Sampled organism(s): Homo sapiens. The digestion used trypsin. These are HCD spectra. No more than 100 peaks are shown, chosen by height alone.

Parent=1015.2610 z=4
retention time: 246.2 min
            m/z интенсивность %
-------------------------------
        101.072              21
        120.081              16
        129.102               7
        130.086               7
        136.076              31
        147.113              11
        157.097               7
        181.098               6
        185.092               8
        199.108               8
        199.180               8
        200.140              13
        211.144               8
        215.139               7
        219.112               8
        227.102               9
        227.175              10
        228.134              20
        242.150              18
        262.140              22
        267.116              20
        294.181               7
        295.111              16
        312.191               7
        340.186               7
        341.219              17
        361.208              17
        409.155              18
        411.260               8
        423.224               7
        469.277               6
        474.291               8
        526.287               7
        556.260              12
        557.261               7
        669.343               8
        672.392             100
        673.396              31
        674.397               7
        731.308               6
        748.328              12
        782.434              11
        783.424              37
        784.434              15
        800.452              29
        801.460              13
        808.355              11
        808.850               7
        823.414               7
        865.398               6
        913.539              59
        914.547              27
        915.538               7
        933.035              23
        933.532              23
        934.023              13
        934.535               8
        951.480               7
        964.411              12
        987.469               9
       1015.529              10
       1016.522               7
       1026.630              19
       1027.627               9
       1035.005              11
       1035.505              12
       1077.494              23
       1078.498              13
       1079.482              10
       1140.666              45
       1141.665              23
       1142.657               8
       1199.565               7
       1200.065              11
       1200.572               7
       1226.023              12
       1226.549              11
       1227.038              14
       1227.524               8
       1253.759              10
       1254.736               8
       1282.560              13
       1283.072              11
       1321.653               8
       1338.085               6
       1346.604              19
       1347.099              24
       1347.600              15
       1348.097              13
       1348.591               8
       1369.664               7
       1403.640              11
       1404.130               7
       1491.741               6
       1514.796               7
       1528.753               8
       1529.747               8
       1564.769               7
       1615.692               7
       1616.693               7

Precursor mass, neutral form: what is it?
Applying (m/z − 1.00728) × 4 yields 4057.015 Da.

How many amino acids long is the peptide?
It has 35 residues.

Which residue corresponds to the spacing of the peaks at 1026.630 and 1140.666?
The step is 114.036; asparagine (N) has residue mass 114.043 and matches it.

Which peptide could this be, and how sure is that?
YMNPELTDLPSPSFENAHDEYLQLLNLLQPTLVDK, probability 99%

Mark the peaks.
mz,ion
147.113,y1
262.140,y2
361.208,y3
474.291,y4
672.392,y6
800.452,y7
913.539,y8
1026.630,y9
1140.666,y10
1253.759,y11
295.111,b2
409.155,b3
748.328,b6
964.411,b8
1077.494,b9
1226.023,b21(2+)
1282.560,b22(2+)
1346.604,b23(2+)
129.102,y1-H2O
130.086,y1-NH3
782.434,y7-H2O
783.424,y7-NH3
731.308,b6-NH3
1338.085,b23-NH3(2+)
267.116,a2
157.097,internal PS-CO
181.098,internal PT-H2O
185.092,internal PS
199.108,internal PT
199.180,internal LL-CO
200.140,internal LN-CO
211.144,internal LP
215.139,internal LT
227.102,internal PE
227.175,internal LL
228.134,internal LN
242.150,internal LQ
294.181,internal PTL-H2O
312.191,internal PTL
340.186,internal PEL
341.219,internal LLN
411.260,internal PTLV
469.277,internal QLLN
526.287,internal PTLVD
556.260,internal PELTD
669.343,internal PELTDL
101.072,immonium Q
120.081,immonium F
136.076,immonium Y
557.261,internal PELTD M+1
673.396,y6 M+1
674.397,y6 M+2
784.434,y7-NH3 M+1
801.460,y7 M+1
914.547,y8 M+1
1027.627,y9 M+1
1078.498,b9 M+1
1141.665,y10 M+1
1283.072,b22(2+) M+1
1347.099,b23(2+) M+1
1347.600,b23(2+) M+2
1348.097,b23(2+) M+3

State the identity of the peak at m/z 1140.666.
Peak at m/z 1140.666, assigned y10: the last 10 residues (NLLQPTLVDK), charge 1+.

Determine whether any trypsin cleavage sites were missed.
No.